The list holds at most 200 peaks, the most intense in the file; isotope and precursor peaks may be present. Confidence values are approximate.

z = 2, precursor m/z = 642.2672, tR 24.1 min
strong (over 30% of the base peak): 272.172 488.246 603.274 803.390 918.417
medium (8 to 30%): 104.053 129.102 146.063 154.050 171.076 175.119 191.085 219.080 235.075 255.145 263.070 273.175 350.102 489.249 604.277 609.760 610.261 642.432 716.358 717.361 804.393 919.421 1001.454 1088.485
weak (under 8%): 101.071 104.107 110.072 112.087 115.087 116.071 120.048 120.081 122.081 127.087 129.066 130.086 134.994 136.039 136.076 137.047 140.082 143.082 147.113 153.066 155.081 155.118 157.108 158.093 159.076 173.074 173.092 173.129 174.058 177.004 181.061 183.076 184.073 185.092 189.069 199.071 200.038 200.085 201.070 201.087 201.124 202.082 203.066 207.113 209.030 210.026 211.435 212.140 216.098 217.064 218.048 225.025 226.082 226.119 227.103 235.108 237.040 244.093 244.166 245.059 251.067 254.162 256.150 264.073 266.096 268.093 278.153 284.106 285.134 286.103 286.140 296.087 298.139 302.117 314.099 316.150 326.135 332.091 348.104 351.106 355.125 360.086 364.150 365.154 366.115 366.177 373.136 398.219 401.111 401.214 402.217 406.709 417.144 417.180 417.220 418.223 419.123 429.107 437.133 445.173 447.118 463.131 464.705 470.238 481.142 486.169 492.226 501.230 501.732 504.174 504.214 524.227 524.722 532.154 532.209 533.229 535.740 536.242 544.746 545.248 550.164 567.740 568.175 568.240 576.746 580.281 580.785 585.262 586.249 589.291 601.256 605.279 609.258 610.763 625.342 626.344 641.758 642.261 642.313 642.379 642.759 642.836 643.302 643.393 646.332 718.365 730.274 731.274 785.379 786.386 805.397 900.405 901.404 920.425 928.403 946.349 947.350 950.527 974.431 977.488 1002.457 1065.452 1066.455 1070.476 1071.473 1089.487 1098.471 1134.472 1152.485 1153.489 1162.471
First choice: MSM[Oxidation]DSIDSEPR
Match confidence: 99%
Mass error: +2.3 ppm; Matched intensity: 68%; Backbone bonds with an ion: 10 of 10; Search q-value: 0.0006; Precursor neutral mass: 1282.520 Da; Order taken from the database: none
Assignments:
104.053,immonium M
112.087,immonium R-NH3
157.108,y_1-H2O
158.093,y_1-NH3
173.129,int(SI-CO)
175.119,y_1
191.085,a_2
201.070,b_2-H2O
201.124,int(SI)
203.066,int(DS)
217.064,int(SM[Oxidation]-H2O)
219.080,b_2
227.103,int(EP)
235.075,int(SM[Oxidation])
254.162,y_2-H2O
255.145,y_2-NH3
256.150,y_2-NH3 iso1
263.070,int(M[Oxidation]D)
264.073,int(M[Oxidation]D) iso1
272.172,y_2
273.175,y_2 iso1
298.139,int(DSI-H2O)
302.117,b_3-CH4SO
316.150,int(DSI)
332.091,int(SM[Oxidation]D-H2O)
348.104,b_3-H2O
350.102,int(SM[Oxidation]D)
351.106,int(SM[Oxidation]D) iso1
366.115,b_3
401.214,y_3
402.217,y_3 iso1
417.144,b_4-CH4SO
437.133,int(SM[Oxidation]DS)
463.131,b_4-H2O
470.238,y_4-H2O
481.142,b_4
488.246,y_4
489.249,y_4 iso1
501.230,y_9-CH4SO^2
501.732,y_9-CH4SO^2 iso1
504.174,b_5-CH4SO
524.227,y_9-H2O^2
524.722,y_9-NH3^2
533.229,y_9^2
544.746,y_10-CH4SO^2
545.248,y_10-CH4SO^2 iso1
550.164,b_5-H2O
567.740,y_10-H2O^2
568.175,b_5
568.240,y_10-H2O^2 iso1
576.746,y_10^2
585.262,y_5-H2O
586.249,y_5-NH3
603.274,y_5
604.277,y_5 iso1
605.279,y_5 iso2
716.358,y_6
717.361,y_6 iso1
718.365,y_6 iso2
785.379,y_7-H2O
786.386,y_7-H2O iso1
803.390,y_7
804.393,y_7 iso1
805.397,y_7 iso2
900.405,y_8-H2O
901.404,y_8-H2O iso1
918.417,y_8
919.421,y_8 iso1
920.425,y_8 iso2
1001.454,y_9-CH4SO
1002.457,y_9-CH4SO iso1
1065.452,y_9
1066.455,y_9 iso1
1088.485,y_10-CH4SO
1089.487,y_10-CH4SO iso1
1134.472,y_10-H2O
1152.485,y_10
1153.489,y_10 iso1

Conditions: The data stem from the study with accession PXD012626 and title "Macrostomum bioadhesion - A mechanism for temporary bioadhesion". Origin (species): Macrostomum lignano. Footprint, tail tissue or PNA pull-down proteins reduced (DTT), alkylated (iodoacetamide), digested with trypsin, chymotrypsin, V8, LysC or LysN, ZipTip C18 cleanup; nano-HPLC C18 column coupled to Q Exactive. The sample: strain: DV1. Digestion: trypsin. Spectra from Q Exactive, fragmentation method HCD.